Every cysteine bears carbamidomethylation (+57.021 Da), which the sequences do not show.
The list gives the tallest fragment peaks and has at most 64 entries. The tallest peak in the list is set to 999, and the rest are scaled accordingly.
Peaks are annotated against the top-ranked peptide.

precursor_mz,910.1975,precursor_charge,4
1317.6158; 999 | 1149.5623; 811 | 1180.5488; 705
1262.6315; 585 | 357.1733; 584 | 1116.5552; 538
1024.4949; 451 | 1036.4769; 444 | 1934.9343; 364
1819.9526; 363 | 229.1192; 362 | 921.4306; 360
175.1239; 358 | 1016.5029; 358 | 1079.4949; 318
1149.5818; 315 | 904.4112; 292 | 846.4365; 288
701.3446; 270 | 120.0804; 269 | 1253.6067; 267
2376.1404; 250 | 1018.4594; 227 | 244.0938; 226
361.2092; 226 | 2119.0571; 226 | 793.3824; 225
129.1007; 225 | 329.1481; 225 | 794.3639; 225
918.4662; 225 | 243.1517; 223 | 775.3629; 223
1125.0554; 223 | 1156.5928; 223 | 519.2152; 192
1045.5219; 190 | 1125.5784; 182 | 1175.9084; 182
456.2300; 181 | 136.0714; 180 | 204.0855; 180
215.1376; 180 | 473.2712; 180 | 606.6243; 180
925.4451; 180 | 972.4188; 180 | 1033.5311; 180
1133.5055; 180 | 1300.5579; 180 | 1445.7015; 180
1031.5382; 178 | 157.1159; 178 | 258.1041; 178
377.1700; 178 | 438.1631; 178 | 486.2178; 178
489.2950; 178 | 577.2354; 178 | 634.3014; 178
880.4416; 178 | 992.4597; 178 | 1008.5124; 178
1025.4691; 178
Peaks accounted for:
* 701.3446 = y5
* 1079.4949 = y8
* 1180.5488 = y9
* 1317.6158 = y10
* 1445.7015 = y11
* 1934.9343 = y15
* 1024.4949 = y16 2+
* 2119.0571 = y17
* 2376.1404 = y19
* 229.1192 = b2
* 357.1733 = b3
* 1036.4769 = b9
* 1149.5623 = b10
* 1262.6315 = b11
* 1116.5552 = y9-CH4SO
* 1253.6067 = y10-CH4SO
* 1300.5579 = y10-NH3
* 1018.4594 = b9-H2O
* 244.0938 = int DQ
* 329.1481 = int QEA
* 120.0804 = F immonium
Likeliest peptide: IDQLEGDHQLIQEALIFDNKHTNYTM(+15.99)EHIR
How sure: 0.90
PTMs: oxidation on M26 | Chemical formula: C158H245N45O52S | Precursor error: -0.6 ppm | Bond coverage: 13 of 29 | Protein match: Alpha-actinin-1 (ACTN1, P12814) | Protein's organism: Homo sapiens | Order taken from the database: I1-D2, L4-Q9, Q12-E13, I16-N19, N23-T25, M26-R30

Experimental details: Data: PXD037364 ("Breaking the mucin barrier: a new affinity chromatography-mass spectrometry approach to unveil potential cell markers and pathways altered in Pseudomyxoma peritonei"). The study's record names Homo sapiens and Trypanosoma cruzi cruzi. The study develops an affinity chromatography protocol to deplete glycoproteins, albumin and immunoglobulins from mucinous pseudomyxoma peritonei tumours so that their proteome can be measured. Soft and hard mucin samples from low- and high-grade tumours were compared with control appendix and normal colon tissue by SWATH label-free quantification. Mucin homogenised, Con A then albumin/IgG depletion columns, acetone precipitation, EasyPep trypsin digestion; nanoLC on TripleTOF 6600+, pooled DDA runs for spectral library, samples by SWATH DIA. Cleaved with trypsin. Data were collected on TripleTOF 6600.